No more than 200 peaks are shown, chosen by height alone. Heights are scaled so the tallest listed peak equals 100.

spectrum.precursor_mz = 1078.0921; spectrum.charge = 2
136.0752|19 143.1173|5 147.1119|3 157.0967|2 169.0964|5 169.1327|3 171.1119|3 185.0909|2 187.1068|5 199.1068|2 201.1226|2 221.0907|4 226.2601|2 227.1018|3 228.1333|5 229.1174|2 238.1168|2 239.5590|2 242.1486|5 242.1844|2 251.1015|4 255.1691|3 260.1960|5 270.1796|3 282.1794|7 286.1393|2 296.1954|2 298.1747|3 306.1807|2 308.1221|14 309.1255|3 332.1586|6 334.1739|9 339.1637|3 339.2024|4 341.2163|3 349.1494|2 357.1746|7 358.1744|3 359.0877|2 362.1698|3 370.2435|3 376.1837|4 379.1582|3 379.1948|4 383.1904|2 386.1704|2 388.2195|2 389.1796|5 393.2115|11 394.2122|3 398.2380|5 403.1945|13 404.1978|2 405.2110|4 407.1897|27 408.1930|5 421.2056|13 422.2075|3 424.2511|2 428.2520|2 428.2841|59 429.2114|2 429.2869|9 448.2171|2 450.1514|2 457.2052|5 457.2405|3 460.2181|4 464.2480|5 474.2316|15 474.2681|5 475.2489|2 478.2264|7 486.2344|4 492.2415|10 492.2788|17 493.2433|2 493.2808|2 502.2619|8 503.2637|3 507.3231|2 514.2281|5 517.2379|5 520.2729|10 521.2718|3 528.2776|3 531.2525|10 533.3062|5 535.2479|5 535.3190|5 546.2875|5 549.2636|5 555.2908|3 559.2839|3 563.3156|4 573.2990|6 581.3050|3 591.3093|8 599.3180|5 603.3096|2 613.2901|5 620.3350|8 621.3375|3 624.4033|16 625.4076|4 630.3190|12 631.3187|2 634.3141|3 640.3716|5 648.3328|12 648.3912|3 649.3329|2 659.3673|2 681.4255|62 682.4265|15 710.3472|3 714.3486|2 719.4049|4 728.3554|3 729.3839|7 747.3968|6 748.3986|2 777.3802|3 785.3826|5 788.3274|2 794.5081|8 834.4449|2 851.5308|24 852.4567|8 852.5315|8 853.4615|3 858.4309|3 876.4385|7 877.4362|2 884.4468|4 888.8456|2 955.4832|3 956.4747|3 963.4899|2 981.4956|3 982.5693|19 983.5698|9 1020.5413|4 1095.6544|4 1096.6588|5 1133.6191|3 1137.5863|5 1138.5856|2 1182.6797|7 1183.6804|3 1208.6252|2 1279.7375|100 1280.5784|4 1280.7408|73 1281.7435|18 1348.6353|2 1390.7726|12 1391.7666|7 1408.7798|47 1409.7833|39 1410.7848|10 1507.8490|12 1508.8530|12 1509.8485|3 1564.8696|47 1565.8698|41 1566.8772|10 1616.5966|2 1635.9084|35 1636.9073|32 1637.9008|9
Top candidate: VSYGIAGVEPSIMGIGPVPAIK - high, 99%
Mods: none | Molecular formula: C99H163N23O28S | Calculated monoisotopic mass: 2154.1759 Da | Cleavages seen: 17 of 21 | Protein: 3-ketoacyl-CoA thiolase, mitochondrial-like (LOC116307168, A0A6P8J7X2) | Precursor neutral mass: 2154.170 Da | Specificity: one end was not made by the enzyme | Order taken from the database: V1-S2, Y3-G4, P17-V18, P19-A20
Peak annotations: y13 at 1279.74 | y13 M+1 at 1280.74 | y7 at 681.43 | y4 at 428.28 | y14 at 1408.78 | y16 at 1564.87 | y16 M+1 at 1565.87 | y14 M+1 at 1409.78 | y17 at 1635.91 | y17 M+1 at 1636.91 | b4 at 407.19 | y9 at 851.53 | y10 at 982.57 | imm. Y at 136.08 | y13 M+2 at 1281.74 | a5 at 492.28 | y6 at 624.40 | y7 M+1 at 682.43 | int SYG at 308.12 | int SYGI at 421.21 | y15 at 1507.85 | y14-H2O at 1390.77 | b7 at 648.33 | y15 M+1 at 1508.85 | b7-H2O at 630.32 | y16 M+2 at 1566.88 | y14 M+2 at 1410.78 | b5 at 520.27 | y17 M+2 at 1637.90 | int YGI at 334.17 | y10 M+1 at 983.57 | y4 M+1 at 429.29 | b5-H2O at 502.26 | a7 at 620.34 | y8 at 794.51 | y9 M+1 at 852.53 | b6 at 591.31 | b9 at 876.44 | int PAI at 282.18 | y14-H2O M+1 at 1391.77 | int AGVE at 357.17 | y12 at 1182.68 | b8-H2O at 729.38 | b8 at 747.40 | b3-H2O at 332.16 | b6-H2O at 573.30 | b2 at 187.11 | int GIA at 242.15 | y2 at 260.20 | int PSIMGI at 599.32 | y13++ at 640.37 | b4-H2O at 389.18 | int GI-CO at 143.12 | y11 M+1 at 1096.66 | int AGV at 228.13 | b2-H2O at 169.10 | b4 M+1 at 408.19 | a6 at 563.32 | int YGIA at 405.21 | int SY at 251.10 | int YG at 221.09 | y6 M+1 at 625.41 | a4 at 379.19 | int PSIMG at 486.23 | a8 at 719.40 | y11 at 1095.65 | int AGVE M+1 at 358.17 | b10-H2O at 955.48 | b5 M+1 at 521.27 | int EP at 227.10 | int PSI at 298.17 | int IAGV at 341.22 | b5-H2O M+1 at 503.26 | y1 at 147.11 | int GI at 171.11 | int SYGI M+1 at 422.21 | y12 M+1 at 1183.68 | b9-H2O at 858.43 | a7 M+1 at 621.34 | y15 M+2 at 1509.85 | int SYG M+1 at 309.13 | int GV at 157.10 | b7-H2O M+1 at 631.32 | b7 M+1 at 649.33 | b8 M+1 at 748.40 | a5 M+1 at 493.28 | int GVEP at 383.19 | int GVE at 286.14 | int PSIM at 429.21 | b9 M+1 at 877.44 | y2-H2O at 242.18 | int PS at 185.09 | int EP-CO at 199.11 | int SI at 201.12 | int VE at 229.12

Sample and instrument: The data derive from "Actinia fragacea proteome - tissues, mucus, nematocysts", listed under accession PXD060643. The sample was taken from Actinia fragacea. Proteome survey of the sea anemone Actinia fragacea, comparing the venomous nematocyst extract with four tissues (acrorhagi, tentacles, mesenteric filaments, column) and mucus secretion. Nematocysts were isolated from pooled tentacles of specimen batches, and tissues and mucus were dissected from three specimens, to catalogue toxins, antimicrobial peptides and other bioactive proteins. Experimental condition: extract: SDT buffer protein extract, trypsin digest. The proteins had been digested by trypsin. Data were collected on Q Exactive HF.